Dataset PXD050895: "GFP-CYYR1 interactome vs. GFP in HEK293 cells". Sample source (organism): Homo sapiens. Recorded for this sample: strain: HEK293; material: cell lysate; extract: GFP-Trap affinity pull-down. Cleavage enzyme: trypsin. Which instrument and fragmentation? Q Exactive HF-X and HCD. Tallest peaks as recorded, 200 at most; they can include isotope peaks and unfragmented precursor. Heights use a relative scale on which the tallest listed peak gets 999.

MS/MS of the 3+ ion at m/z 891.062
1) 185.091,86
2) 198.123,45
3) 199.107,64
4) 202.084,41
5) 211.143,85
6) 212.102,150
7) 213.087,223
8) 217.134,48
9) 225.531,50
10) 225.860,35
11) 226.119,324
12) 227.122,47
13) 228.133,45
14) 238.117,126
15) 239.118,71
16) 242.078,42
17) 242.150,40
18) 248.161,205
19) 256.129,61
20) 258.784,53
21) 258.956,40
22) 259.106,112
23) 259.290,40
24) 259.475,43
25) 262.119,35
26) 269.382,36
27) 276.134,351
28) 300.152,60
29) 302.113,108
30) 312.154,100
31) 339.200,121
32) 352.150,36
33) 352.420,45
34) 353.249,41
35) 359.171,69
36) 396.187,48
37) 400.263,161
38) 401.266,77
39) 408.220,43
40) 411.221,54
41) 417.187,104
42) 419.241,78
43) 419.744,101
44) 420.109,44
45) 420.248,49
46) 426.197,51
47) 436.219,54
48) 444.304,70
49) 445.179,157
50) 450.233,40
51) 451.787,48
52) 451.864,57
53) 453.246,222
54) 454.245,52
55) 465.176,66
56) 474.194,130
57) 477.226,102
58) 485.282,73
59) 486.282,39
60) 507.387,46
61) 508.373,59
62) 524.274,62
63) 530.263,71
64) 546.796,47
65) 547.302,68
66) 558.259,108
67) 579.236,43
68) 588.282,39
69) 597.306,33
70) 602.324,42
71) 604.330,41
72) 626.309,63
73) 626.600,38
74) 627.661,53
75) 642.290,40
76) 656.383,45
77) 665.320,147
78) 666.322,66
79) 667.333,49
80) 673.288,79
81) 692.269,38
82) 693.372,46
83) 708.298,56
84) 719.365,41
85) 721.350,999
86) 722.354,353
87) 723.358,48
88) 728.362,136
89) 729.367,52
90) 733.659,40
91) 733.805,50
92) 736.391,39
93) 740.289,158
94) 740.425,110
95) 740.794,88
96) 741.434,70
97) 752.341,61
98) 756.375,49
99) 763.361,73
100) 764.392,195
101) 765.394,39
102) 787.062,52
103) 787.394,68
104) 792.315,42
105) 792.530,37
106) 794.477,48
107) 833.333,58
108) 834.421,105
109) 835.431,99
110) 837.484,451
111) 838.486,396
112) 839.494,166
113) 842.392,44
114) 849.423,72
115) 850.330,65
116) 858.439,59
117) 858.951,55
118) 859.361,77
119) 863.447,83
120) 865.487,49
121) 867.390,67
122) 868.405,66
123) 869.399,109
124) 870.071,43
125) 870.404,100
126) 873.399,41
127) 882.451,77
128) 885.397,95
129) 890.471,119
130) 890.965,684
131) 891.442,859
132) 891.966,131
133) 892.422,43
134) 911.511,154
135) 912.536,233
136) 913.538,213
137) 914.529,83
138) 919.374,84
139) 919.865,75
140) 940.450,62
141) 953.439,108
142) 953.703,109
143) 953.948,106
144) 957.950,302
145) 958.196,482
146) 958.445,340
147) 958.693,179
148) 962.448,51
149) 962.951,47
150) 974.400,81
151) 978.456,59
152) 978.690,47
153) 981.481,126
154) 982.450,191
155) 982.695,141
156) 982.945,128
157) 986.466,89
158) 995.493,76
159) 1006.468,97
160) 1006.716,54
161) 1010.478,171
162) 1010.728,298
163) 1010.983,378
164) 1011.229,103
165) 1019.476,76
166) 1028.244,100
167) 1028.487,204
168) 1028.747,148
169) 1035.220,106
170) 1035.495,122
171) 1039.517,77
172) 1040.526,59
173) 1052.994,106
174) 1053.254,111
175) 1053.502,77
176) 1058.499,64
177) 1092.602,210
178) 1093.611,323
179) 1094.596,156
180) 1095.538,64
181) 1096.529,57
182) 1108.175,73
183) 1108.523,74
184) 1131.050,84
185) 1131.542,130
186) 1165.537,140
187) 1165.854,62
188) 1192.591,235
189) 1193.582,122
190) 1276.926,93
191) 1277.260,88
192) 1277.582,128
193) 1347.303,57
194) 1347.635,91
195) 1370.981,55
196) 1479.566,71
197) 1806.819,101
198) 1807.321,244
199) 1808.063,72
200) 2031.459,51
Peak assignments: y2+ at 248.161; a4+ at 417.187; b4+ at 445.179; y5+ at 477.226; b5+ at 558.259; y11-NH3++ at 588.282; b6+ at 673.288; y7+ at 721.350; y7+ iso1 at 722.354; y7+ iso2 at 723.358; b12++ at 740.289; b12++ iso1 at 740.794; y8+ at 834.421; y8+ iso1 at 835.431; b7+ at 859.361; parent-NH3+++ at 885.397; b15++ at 919.374; b8+ at 974.400; y9+ at 981.481; y10+ at 1095.538; y11+ at 1192.591; b12+ at 1479.566
Call: GSYHLDWDKM[Oxidation]DDPNFIPFGGDTK, 99%
Calculated mass: 2670.1697 Da
Cleavages seen: 12 of 22
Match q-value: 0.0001
From protein: Transforming acidic coiled-coil-containing protein 3 (TACC3, Q9Y6A5)
Residues: 401-423
Taxon: Homo sapiens
Measured neutral mass: 2670.164 Da
Order taken from the database: G1-H4, K9-D12, P17-F18, G19-D21, T22-K23